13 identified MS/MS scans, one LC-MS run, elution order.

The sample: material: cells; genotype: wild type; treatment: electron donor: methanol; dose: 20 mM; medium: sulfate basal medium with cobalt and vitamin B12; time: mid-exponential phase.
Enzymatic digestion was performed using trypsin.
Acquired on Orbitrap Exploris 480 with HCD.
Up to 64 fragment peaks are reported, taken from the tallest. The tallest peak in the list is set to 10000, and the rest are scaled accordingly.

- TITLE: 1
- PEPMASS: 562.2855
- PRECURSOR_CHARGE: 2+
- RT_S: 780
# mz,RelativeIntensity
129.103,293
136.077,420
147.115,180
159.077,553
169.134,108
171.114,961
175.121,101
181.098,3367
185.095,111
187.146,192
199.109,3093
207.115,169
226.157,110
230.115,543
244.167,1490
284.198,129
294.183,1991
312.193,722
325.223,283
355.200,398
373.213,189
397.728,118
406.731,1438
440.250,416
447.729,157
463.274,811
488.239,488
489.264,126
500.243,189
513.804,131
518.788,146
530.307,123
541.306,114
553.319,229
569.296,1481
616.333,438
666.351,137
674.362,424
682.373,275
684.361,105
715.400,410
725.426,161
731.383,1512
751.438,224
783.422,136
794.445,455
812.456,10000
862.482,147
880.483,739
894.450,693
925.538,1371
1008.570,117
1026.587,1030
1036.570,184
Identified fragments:
m/z 175.12: y1 +R
m/z 530.31: y4 +LQN
m/z 674.36: y6 +GS
m/z 731.38: y7 +G
m/z 894.45: y8 +Y
m/z 447.73: y8²⁺
m/z 159.08: b2 +TG
m/z 230.12: b3 +A
m/z 136.08: immonium Y
Suggested sequence: TGAYGGSLQNR (confidence 0.90)
PTMs: none; Monoisotopic mass: 1122.5418 Da; Protein match: NADH:flavin oxidoreductase (C3Y92_04600, A0A4P6HKY1)
Further peaks fit a co-eluting peptide: PTIPVKDEPK (2+, m/z 562.33): y1 147.12, b2 199.11, y2 244.17, b3 312.19, y3 373.21, y4 488.24, y5 616.33, y6 715.40, b7 751.44, y7 812.46, b8 880.48, y8 925.54, y9 1026.59

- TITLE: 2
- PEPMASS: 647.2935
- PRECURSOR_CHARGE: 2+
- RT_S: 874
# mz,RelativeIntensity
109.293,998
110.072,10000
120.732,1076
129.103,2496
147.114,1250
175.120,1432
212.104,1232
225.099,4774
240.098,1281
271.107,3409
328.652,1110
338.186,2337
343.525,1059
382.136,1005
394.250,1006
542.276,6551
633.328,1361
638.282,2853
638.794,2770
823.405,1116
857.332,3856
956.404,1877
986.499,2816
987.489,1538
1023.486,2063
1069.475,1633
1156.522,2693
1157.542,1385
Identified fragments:
m/z 271.11: y2 +HD
m/z 857.33: y8
m/z 956.40: y9 +V
m/z 1069.48: y10 +L
m/z 1156.52: y11 +S
m/z 225.10: b2 +HS
m/z 338.19: b3 +L
m/z 823.41: b8
m/z 1023.49: b10 +AE
m/z 382.14: y3-H2O
m/z 638.28: precursor-H2O²⁺
m/z 110.07: immonium H
Suggested sequence: HSLVGEAEAEHD (confidence 0.99)
PTMs: none; Monoisotopic mass: 1292.5633 Da; Protein match: tRNA-2-methylthio-N(6)-dimethylallyladenosine synthase (miaB, A0A4P6HPP0)

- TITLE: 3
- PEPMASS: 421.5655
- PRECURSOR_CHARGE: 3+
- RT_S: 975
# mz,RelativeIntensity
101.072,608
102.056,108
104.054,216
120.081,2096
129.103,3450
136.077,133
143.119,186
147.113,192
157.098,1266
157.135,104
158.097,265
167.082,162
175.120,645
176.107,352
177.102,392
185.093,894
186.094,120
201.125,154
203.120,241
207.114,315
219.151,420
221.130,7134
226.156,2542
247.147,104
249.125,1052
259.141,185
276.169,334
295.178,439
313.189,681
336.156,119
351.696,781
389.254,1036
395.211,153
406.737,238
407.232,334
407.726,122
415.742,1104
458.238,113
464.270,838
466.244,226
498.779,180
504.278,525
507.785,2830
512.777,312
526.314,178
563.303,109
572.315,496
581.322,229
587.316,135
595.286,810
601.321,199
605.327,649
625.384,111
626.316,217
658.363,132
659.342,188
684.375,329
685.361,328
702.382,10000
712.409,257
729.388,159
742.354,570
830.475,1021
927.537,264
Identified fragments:
m/z 175.12: y1 +R
m/z 276.17: y2 +T
m/z 389.25: y3 +I
m/z 504.28: y4 +D
m/z 605.33: y5 +T
m/z 702.38: y6 +P
m/z 351.70: y6²⁺
m/z 830.48: y7 +K
m/z 415.74: y7²⁺
m/z 927.54: y8 +P
m/z 464.27: y8²⁺
m/z 507.79: y9²⁺ +S
m/z 581.32: y10²⁺ +F
m/z 249.13: b2 +TF
m/z 336.16: b3 +S
m/z 658.36: b6 +PKP
m/z 259.14: y2-NH3
m/z 587.32: y5-H2O
m/z 684.38: y6-H2O
m/z 685.36: y6-NH3
m/z 406.74: y7-H2O²⁺
m/z 407.23: y7-NH3²⁺
m/z 498.78: y9-H2O²⁺
m/z 572.32: y10-H2O²⁺
m/z 221.13: a2
m/z 157.10: int SP-CO
m/z 167.08: int SP-H2O
m/z 185.09: int SP
m/z 226.16: int PK
m/z 295.18: int SPK-H2O
m/z 313.19: int SPK
m/z 120.08: immonium F
Suggested sequence: TFSPKPTDITR (confidence 0.99)
PTMs: none; Monoisotopic mass: 1261.6667 Da; Protein match: Large ribosomal subunit protein uL13 (rplM, A0A4P6HM15)

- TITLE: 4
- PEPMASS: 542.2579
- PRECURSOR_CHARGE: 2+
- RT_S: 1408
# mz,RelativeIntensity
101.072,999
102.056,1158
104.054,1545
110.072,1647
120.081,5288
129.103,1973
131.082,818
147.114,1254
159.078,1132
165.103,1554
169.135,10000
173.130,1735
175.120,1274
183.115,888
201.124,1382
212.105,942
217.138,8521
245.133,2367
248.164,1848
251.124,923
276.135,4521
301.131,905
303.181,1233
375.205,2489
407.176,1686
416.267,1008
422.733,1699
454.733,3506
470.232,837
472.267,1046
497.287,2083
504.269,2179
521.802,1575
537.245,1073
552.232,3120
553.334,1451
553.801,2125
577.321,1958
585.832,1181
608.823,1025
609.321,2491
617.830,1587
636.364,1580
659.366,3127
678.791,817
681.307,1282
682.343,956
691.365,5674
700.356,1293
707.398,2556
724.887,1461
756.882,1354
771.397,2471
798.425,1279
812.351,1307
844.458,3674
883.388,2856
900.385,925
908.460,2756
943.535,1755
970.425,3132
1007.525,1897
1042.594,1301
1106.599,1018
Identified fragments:
m/z 147.11: y1 +K
m/z 681.31: y5
m/z 812.35: y6 +M
m/z 883.39: y7 +A
m/z 970.43: y8 +S
m/z 201.12: b2 +LS
m/z 129.10: y1-H2O
m/z 183.12: b2-H2O
m/z 173.13: a2
m/z 102.06: immonium E
m/z 104.05: immonium M
m/z 120.08: immonium F
Suggested sequence: LSAMEEEFK (confidence 0.99)
PTMs: none; Monoisotopic mass: 1082.4954 Da; Protein match: Ribonuclease G (C3Y92_07700, A0A4P6I5T2)
Further peaks fit a co-eluting peptide: LMFQVVHAM[+15.9949]HLAGR (3+, m/z 542.62): y1 175.12, b2 245.13, y3 303.18, y6 700.36, y7 771.40, y8 908.46, y9 1007.53, y10 1106.60

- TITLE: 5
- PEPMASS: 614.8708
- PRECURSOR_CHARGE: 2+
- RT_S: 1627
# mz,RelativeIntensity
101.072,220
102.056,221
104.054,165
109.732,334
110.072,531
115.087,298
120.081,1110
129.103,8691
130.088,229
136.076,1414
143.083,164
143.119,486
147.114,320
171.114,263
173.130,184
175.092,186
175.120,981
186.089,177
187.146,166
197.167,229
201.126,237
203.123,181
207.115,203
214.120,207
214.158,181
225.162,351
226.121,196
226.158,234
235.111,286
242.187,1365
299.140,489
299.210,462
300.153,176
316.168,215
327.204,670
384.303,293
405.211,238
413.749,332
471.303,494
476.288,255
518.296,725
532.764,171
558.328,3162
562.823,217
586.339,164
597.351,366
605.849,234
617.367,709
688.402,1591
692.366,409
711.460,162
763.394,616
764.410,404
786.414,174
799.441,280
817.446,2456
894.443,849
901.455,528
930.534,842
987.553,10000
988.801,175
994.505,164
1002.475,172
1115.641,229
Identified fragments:
m/z 175.12: y1 +R
m/z 405.21: y3 +TE
m/z 518.30: y4 +L
m/z 617.37: y5 +V
m/z 688.40: y6 +A
m/z 817.45: y7 +E
m/z 930.53: y8 +L
m/z 987.55: y9 +G
m/z 1115.64: y10 +K
m/z 558.33: y10²⁺
m/z 242.19: b2 +LK
m/z 299.21: b3 +G
m/z 799.44: y7-H2O
m/z 225.16: b2-NH3
m/z 143.12: int GL-CO
m/z 171.11: int GL
m/z 102.06: immonium E
Suggested sequence: LKGLEAVLTER (confidence 0.99)
PTMs: none; Monoisotopic mass: 1227.7187 Da; Protein match: Chromosome partitioning protein ParB (C3Y92_00075, A0A4P6HF54)

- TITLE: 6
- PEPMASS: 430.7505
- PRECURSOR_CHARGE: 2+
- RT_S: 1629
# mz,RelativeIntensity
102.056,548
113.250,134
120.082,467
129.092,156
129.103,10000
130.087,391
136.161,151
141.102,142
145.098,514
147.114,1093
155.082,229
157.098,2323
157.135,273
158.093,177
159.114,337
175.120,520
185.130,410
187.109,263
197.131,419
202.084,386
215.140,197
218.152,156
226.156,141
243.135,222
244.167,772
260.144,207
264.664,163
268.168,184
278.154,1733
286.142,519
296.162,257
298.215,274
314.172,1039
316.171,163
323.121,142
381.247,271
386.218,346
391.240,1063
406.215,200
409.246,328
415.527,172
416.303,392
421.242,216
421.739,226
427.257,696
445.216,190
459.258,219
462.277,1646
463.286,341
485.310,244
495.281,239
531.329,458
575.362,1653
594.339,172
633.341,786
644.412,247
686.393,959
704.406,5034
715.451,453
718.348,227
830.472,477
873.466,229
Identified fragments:
m/z 147.11: y1 +K
m/z 278.15: y2 +M
m/z 391.24: y3 +L
m/z 462.28: y4 +A
m/z 575.36: y5 +L
m/z 704.41: y6 +E
m/z 157.10: b2 +GV
m/z 286.14: b3 +E
m/z 130.09: y1-NH3
m/z 260.14: y2-H2O
m/z 686.39: y6-H2O
m/z 129.10: a2
m/z 157.14: int LA-CO
m/z 185.13: int LA
m/z 215.14: int EL-CO
m/z 243.14: int EL
m/z 296.16: int ELA-H2O
m/z 298.22: int LAL
m/z 314.17: int ELA
m/z 316.17: int ALM
m/z 427.26: int ELAL
m/z 102.06: immonium E
Suggested sequence: GVELALMK (confidence 0.99)
PTMs: none; Monoisotopic mass: 859.4837 Da; Protein match: dTDP-glucose 4,6-dehydratase (rfbB, A0A4P6HLP5)

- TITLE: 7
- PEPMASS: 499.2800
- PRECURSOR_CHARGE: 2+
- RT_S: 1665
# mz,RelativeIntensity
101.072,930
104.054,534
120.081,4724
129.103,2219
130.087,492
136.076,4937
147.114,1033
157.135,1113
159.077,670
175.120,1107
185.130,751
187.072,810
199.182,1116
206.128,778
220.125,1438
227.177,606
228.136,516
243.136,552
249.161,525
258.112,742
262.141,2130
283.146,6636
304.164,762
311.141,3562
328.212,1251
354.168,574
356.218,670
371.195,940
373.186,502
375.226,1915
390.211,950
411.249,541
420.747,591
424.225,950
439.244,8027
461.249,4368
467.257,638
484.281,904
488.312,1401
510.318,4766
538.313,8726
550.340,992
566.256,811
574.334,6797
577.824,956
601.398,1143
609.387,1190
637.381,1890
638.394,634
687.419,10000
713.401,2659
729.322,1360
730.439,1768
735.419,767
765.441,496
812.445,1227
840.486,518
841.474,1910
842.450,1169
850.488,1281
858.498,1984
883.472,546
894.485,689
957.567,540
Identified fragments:
m/z 175.12: y1 +R
m/z 390.21: y3 +SQ
m/z 461.25: y4 +A
m/z 574.33: y5 +L
m/z 687.42: y6 +L
m/z 850.49: y7 +Y
m/z 311.14: b2 +FY
m/z 424.23: b3 +L
m/z 373.19: y3-NH3
m/z 283.15: a2
m/z 101.07: immonium Q
m/z 120.08: immonium F
m/z 136.08: immonium Y
Suggested sequence: FYLLASQR (confidence 0.99)
PTMs: none; Monoisotopic mass: 996.5393 Da; Protein match: Spermidine synthase (C3Y92_11250, A0A4P6HMC1)
Further peaks fit a co-eluting peptide: RGPQVVQELLIDK (3+, m/z 498.96): y1 147.11, y2 262.14, y3 375.23, b4 439.24, y4 488.31, b5 538.31, y5 601.40, b6 637.38, y6 730.44, b7 765.44, y7 858.50, b8 894.49, y8 957.57

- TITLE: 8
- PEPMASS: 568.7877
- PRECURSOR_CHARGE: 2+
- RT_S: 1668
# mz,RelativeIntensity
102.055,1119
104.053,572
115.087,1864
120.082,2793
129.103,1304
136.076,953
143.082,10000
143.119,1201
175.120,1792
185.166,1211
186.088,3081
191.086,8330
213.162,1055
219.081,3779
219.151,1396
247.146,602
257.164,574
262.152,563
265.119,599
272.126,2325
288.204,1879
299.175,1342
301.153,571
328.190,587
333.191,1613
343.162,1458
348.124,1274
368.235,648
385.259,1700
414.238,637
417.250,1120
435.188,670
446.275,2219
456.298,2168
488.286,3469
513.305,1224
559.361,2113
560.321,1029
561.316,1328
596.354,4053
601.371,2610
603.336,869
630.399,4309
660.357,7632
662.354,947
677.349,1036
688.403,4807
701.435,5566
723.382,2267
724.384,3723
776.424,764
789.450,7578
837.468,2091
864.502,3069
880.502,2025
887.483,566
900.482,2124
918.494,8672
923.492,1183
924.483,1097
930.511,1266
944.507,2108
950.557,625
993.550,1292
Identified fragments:
m/z 175.12: y1 +R
m/z 288.20: y2 +L
m/z 417.25: y3 +E
m/z 488.29: y4 +A
m/z 601.37: y5 +L
m/z 688.40: y6 +S
m/z 789.45: y7 +T
m/z 918.49: y8 +E
m/z 219.08: b2 +SM
m/z 348.12: b3 +E
m/z 900.48: y8-H2O
m/z 191.09: a2
m/z 102.06: immonium E
m/z 104.05: immonium M
Suggested sequence: SMETSLAELR (confidence 0.99)
PTMs: none; Monoisotopic mass: 1135.5543 Da; Protein match: Uncharacterized protein (C3Y92_19130, A0A4P6HUQ9)
Further peaks fit a co-eluting peptide: GKDIVFVGGGIGM[+15.9949]APLR (3+, m/z 568.32): b3 301.15, y3 385.26, b4 414.24, y4 456.30, b5 513.31, y5 603.34, y6 660.36, y9 887.48, b10 930.51, y10 944.51

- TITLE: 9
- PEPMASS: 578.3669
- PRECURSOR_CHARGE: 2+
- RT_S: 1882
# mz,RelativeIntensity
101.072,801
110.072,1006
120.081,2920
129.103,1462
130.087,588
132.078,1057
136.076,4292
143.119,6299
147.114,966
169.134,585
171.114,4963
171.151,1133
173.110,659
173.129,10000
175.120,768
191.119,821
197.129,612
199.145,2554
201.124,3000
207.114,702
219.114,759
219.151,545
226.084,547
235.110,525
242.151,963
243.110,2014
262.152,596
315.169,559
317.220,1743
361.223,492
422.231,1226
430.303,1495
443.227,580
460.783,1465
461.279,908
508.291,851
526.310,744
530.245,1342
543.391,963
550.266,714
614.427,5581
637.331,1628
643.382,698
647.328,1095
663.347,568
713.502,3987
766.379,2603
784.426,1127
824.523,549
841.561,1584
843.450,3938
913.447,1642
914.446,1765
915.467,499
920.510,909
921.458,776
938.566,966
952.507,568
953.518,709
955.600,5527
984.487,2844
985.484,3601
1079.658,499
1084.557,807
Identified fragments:
m/z 147.11: y1 +K
m/z 317.22: y3 +GI
m/z 430.30: y4 +L
m/z 543.39: y5 +L
m/z 614.43: y6 +A
m/z 713.50: y7 +V
m/z 841.56: y8 +Q
m/z 955.60: y9 +N
m/z 201.12: b2 +SI
m/z 315.17: b3 +N
m/z 443.23: b4 +Q
m/z 129.10: y1-H2O
m/z 130.09: y1-NH3
m/z 824.52: y8-NH3
m/z 938.57: y9-NH3
m/z 173.13: a2
m/z 101.07: immonium Q
Suggested sequence: SINQVALLGIK (confidence 0.90)
PTMs: none; Monoisotopic mass: 1154.7023 Da; Protein match: Phosphoenolpyruvate--protein phosphotransferase (ptsP, A0A4V0YR48)
Further peaks fit a co-eluting peptide: AVAFEEFVSR (2+, m/z 577.80): b2 171.11, y1 175.12, b3 242.15, y2 262.15, y3 361.22, y4 508.29, y5 637.33, y6 766.38, y7 913.45, y8 984.49

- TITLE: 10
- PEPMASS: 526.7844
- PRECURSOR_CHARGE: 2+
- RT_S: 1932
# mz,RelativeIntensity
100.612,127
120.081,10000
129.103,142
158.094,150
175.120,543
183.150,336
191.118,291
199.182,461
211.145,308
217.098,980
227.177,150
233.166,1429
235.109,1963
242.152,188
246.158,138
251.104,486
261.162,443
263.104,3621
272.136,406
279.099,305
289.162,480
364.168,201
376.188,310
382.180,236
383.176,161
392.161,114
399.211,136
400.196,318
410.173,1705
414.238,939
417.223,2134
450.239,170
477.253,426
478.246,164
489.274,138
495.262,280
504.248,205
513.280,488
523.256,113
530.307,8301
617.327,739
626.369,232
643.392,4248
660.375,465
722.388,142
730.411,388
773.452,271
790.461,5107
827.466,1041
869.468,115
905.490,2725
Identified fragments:
m/z 175.12: y1 +R
m/z 289.16: y2 +N
m/z 417.22: y3 +Q
m/z 530.31: y4 +L
m/z 643.39: y5 +I
m/z 790.46: y6 +F
m/z 905.49: y7 +D
m/z 263.10: b2 +FD
m/z 410.17: b3 +F
m/z 523.26: b4 +I
m/z 158.09: y1-NH3
m/z 272.14: y2-NH3
m/z 399.21: y3-H2O
m/z 400.20: y3-NH3
m/z 513.28: y4-NH3
m/z 626.37: y5-NH3
m/z 392.16: b3-H2O
m/z 235.11: a2
m/z 382.18: a3
m/z 495.26: a4
m/z 199.18: int IL-CO
m/z 227.18: int IL
m/z 233.17: int FI-CO
m/z 242.15: int LQ
m/z 261.16: int FI
m/z 376.19: int DFI
m/z 489.27: int DFIL
m/z 120.08: immonium F
Suggested sequence: FDFILQNR (confidence 0.99)
PTMs: none; Monoisotopic mass: 1051.5451 Da; Protein match: Ribonuclease J (rnj, A0A4P6HYH5)

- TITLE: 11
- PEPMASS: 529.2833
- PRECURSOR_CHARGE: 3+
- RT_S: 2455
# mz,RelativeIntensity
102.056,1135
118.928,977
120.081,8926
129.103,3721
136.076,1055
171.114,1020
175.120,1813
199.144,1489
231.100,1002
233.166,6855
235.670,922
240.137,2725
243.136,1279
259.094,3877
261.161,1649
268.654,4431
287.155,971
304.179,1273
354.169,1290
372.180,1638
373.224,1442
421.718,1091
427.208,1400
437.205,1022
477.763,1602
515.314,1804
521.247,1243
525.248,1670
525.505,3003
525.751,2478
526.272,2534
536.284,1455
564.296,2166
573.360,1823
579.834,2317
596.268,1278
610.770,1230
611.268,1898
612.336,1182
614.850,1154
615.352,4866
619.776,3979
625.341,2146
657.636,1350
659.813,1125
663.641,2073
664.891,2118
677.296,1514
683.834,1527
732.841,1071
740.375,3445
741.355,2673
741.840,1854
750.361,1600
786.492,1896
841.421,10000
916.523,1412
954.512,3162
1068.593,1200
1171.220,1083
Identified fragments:
m/z 175.12: y1 +R
m/z 427.21: y3 +HD
m/z 526.27: y4 +V
m/z 625.34: y5 +V
m/z 740.38: y6 +D
m/z 841.42: y7 +T
m/z 954.51: y8 +I
m/z 477.76: y8²⁺
m/z 261.16: b2 +LF
m/z 233.17: a2
m/z 354.17: int EEL-H2O
m/z 372.18: int EEL
m/z 102.06: immonium E
m/z 120.08: immonium F
Suggested sequence: LFEELITDVVHDR (confidence 0.99)
PTMs: none; Monoisotopic mass: 1584.8148 Da; Protein match: Cyclic nucleotide-binding domain-containing protein (C3Y92_00690, A0A4P6HHK9)

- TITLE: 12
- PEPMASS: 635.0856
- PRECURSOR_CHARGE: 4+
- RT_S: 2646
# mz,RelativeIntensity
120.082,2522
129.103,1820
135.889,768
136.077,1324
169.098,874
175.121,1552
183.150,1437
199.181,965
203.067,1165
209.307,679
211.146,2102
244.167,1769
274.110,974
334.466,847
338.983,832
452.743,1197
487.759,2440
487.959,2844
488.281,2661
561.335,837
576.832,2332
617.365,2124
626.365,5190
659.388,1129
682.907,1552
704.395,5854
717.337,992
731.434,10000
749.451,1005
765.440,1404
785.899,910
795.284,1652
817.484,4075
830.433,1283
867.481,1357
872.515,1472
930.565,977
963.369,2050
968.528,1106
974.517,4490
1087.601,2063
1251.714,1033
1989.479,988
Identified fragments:
m/z 175.12: y1 +R
m/z 659.39: y6
m/z 867.48: y8 +AH
m/z 968.53: y9 +T
m/z 576.83: y11²⁺ +AL
m/z 1251.71: y12 +V
m/z 626.37: y12²⁺
m/z 682.91: y13²⁺ +I
m/z 731.43: y14²⁺ +P
m/z 487.96: y14³⁺
m/z 203.07: b2 +SD
m/z 795.28: b8
m/z 963.37: b10 +PA
m/z 617.37: y12-H2O²⁺
m/z 169.10: int PA
m/z 183.15: int IP-CO
m/z 211.15: int IP
m/z 120.08: immonium F
Suggested sequence: SDASGDFDPAIPIVALTAHALKGDR (confidence 0.90)
PTMs: none; Monoisotopic mass: 2536.2922 Da; Protein match: Sensory/regulatory protein RpfC (C3Y92_11755, A0A4P6HRE3)

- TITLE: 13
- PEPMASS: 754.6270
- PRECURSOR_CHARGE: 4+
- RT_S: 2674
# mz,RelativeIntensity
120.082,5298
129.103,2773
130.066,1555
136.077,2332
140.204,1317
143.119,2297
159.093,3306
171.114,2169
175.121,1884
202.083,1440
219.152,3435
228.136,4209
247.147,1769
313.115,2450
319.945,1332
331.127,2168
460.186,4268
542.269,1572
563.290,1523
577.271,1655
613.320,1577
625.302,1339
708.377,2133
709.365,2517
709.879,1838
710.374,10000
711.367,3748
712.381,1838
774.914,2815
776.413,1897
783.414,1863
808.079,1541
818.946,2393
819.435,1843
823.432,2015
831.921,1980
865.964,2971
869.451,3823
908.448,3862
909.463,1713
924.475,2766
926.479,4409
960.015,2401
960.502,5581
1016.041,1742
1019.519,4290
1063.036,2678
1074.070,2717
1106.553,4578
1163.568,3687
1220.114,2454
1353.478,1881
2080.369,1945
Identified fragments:
m/z 175.12: y1 +R
m/z 783.41: y13²⁺
m/z 869.45: y15²⁺ +TA
m/z 926.48: y16²⁺ +N
m/z 1019.52: y17²⁺ +W
m/z 1063.04: y18²⁺ +S
m/z 1106.55: y19²⁺ +S
m/z 1163.57: y20²⁺ +N
m/z 1220.11: y21²⁺ +L
m/z 331.13: b4
m/z 577.27: b6 +FV
m/z 313.12: b4-H2O
m/z 460.19: b5-H2O
m/z 202.08: a3
m/z 219.15: int FV-CO
m/z 228.14: int LN
m/z 247.15: int FV
m/z 120.08: immonium F
m/z 159.09: immonium W
Suggested sequence: DGGTFVLNSSWNTAEELEKNLPGHMLR (confidence 0.90)
PTMs: none; Monoisotopic mass: 3014.4556 Da; Protein match: Pyruvate:ferredoxin oxidoreductase (nifJ, A0A4P6HK05)